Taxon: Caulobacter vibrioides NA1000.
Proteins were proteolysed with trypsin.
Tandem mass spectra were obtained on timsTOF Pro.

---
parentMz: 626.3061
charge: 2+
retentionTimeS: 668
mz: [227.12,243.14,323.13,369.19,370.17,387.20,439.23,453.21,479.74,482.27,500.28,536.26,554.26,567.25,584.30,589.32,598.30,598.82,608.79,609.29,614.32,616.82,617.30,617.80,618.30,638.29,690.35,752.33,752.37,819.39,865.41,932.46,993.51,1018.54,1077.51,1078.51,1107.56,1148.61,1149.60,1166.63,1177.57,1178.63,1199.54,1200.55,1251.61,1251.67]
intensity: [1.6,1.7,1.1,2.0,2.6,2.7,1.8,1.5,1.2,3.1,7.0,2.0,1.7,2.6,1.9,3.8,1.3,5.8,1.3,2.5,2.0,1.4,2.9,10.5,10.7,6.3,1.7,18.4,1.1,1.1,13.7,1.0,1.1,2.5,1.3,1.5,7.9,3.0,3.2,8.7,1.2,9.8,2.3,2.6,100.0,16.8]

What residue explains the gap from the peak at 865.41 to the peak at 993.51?
A residue mass of 128.09, that of lysine (K), matches the observed gap of 128.10.

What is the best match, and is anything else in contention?
GSNKLNANYDR, probability 99%

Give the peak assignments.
{"453.21": "y3", "567.25": "y4", "638.29": "y5", "752.33": "y6", "865.41": "y7", "993.51": "y8", "1107.56": "y9", "387.20": "b4", "500.28": "b5", "614.32": "b6", "1077.51": "b10", "1177.57": "y10-NH3", "369.19": "b4-H2O", "370.17": "b4-NH3", "482.27": "b5-H2O", "617.30": "parent-H2O^2+", "617.80": "parent-NH3^2+", "1251.61": "parent", "618.30": "parent-NH3^2+ M+1", "1078.51": "b10 M+1"}